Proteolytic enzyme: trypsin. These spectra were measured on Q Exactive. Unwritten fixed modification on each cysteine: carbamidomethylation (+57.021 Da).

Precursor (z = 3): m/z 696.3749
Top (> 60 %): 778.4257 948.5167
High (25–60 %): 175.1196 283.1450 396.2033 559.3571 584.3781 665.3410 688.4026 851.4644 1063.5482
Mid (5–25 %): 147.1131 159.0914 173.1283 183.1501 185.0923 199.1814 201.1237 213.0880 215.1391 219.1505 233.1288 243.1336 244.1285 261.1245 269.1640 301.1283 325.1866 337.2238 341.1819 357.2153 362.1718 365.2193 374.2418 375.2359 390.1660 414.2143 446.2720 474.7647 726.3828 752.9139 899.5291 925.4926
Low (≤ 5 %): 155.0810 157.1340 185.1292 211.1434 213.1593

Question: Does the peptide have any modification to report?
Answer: No, there is none to report.

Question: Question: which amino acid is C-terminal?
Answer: R = arginine.

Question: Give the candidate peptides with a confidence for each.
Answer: HYIPPGLFVDPYELASLR, very high

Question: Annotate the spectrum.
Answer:
  155.08 internal-PG
  157.13 internal-LA-CO
  173.13 internal-SL-CO
  175.12 y1
  183.15 internal-IP-CO
  185.09 internal-DP-CO
  185.13 internal-LA
  201.12 internal-SL
  211.14 internal-IP
  213.09 internal-DP
  215.14 internal-EL-CO
  233.13 internal-PY-CO
  243.13 internal-EL
  261.12 internal-PY
  301.13 b2
  362.17 internal-FVD
  365.22 internal-IPPG
  375.24 y3
  390.17 internal-PYE
  396.20 b3-H2O
  414.21 b3
  446.27 y4
  474.76 y8 2+
  559.36 y5
  665.34 b6
  688.40 y6
  778.43 b7
  851.46 y7
  925.49 b8
  948.52 y8
  1063.55 y9